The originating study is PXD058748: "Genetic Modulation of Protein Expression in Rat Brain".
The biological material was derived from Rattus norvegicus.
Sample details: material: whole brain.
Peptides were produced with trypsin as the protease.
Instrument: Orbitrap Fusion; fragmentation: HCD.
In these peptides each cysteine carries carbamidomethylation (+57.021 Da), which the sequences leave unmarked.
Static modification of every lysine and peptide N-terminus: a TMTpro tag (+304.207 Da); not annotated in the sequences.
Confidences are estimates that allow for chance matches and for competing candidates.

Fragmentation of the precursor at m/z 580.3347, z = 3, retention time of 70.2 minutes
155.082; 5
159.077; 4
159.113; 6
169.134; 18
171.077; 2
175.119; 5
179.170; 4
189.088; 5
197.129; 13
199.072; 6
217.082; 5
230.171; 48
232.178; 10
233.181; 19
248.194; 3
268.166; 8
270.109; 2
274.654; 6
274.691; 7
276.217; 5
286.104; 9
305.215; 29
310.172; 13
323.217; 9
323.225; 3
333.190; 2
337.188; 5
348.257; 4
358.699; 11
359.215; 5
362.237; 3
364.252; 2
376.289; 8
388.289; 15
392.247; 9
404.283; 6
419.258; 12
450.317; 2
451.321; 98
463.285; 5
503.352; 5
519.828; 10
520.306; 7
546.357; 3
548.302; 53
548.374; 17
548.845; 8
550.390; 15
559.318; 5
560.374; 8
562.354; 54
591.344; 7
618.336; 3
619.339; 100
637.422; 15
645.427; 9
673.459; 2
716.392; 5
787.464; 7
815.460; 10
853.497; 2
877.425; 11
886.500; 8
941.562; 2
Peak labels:
451.321: y1 +K
550.390: y2 +V
637.422: y3 +S
853.497: y5 +SE
419.258: b1 +N
548.302: b2 +E
619.339: b3 +A
716.392: b4 +P
815.460: b5 +V
886.500: b6 +A
520.306: a2
591.344: a3
787.464: a5
159.077: internal AS
169.134: internal PV-CO
189.088: internal SE-CO
197.129: internal PV
199.072: internal SE-H2O
217.082: internal SE
268.166: internal APV
305.215: intact tag
Peptide matches: {"NEAPVASESVK": 0.99}
PTMs: only the fixed ones | Theoretical neutral mass: 1737.9758 Da | Share of listed intensity explained: 54% | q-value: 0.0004 | Organism: Rattus norvegicus